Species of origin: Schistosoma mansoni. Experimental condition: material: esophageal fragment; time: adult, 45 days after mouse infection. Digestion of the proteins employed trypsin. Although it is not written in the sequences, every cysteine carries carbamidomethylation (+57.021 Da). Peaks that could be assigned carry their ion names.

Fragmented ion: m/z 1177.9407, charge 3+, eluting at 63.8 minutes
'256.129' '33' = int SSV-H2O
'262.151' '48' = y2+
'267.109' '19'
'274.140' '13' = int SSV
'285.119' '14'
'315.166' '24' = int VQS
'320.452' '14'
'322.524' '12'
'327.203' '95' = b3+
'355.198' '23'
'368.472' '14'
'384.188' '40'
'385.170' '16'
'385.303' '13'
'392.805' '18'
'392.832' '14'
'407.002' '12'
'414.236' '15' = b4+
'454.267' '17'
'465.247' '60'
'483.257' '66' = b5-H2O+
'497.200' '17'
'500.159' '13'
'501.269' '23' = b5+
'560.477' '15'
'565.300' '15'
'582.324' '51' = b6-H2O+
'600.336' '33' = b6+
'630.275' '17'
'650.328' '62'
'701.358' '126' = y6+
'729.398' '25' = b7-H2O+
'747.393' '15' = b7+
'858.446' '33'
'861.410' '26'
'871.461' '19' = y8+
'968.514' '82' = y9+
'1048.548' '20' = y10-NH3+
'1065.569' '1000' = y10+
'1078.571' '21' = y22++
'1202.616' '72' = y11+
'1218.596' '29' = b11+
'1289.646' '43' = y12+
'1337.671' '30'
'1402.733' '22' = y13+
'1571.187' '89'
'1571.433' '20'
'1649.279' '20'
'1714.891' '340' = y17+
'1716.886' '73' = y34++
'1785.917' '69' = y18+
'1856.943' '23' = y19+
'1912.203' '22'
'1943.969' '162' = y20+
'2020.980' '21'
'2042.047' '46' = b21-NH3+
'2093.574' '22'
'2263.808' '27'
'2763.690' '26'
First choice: VVQSSVFLNEDSAIVSAAPGSALSHPPGLPVNESR, probability 99%
Elemental formula: C154H247N43O52; Error: -0.1 ppm; Share of listed intensity explained: 77%; Bonds covered: 20 of 34; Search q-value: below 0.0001; Observed mass: 3530.800 Da; Residues whose order the peaks leave open: V2-Q3, L8-D11, S12-A13, I14-V15, P19-A22, G28-L29, P30-E33, S34-R35